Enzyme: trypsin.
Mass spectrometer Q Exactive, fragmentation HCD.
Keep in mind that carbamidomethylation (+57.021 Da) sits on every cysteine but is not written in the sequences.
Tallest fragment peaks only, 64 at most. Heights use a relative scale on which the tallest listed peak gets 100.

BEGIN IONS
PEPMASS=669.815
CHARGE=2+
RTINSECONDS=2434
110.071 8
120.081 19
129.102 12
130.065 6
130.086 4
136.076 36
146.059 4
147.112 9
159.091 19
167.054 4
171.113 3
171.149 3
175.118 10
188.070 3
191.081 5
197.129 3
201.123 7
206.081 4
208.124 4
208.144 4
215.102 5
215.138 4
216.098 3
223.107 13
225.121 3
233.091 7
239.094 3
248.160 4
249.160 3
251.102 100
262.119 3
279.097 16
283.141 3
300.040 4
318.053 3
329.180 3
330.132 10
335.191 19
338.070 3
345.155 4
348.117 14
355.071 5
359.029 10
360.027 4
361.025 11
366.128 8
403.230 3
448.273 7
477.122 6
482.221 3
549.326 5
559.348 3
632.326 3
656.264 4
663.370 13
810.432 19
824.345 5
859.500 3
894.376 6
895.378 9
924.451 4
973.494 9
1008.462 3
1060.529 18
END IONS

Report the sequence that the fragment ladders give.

From precursor m/z 669.815 and charge 2+, the neutral mass comes to 1337.615 Da.

The y series goes from the C-terminus, and its starting value is water plus a proton (19.018):
y1 147.112: +128.094 = K
y2 248.160: +101.048 = T
y3 335.191: +87.031 = S
y4 448.273: +113.082 = L/I
y5 549.326: +101.053 = T
y6 663.370: +114.044 = N
y7 810.432: +147.062 = F
y8 973.494: +163.062 = Y
y9 1060.529: +87.035 = S
From the final y ion to the whole peptide (MH+): 278.09 = possibly D + Y, or F + M, or M + M(+15.99)

For the b series, read from the N-terminus and start from a proton (1.007):
b2 279.097: +278.090 = possibly D + Y, or F + M, or M + M(+15.99)
b3 366.128: +87.031 = S

Combined: (278.090 Da)SYFNTLSTK. These steps give only the mass of each gap. Read L as L or I.

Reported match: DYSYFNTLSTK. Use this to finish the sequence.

278.090 = DY (calculated 278.090)
The whole peptide comes to 1337.614 Da, against 1337.615 measured.

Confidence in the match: very high
Ion assignments: 120.081 (Imm-F), 129.102 (y1-H2O), 130.086 (y1-NH3), 136.076 (Imm-Y), 147.112 (y1), 197.129 (int TL-H2O), 201.123 (int LS), 215.138 (int TL), 216.098 (int NT), 248.160 (y2), 251.102 (a2), 262.119 (int FN), 279.097 (b2), 329.180 (int NTL), 335.191 (y3), 348.117 (b3-H2O), 366.128 (b3), 448.273 (y4), 549.326 (y5), 663.370 (y6), 810.432 (y7), 973.494 (y8), 1060.529 (y9)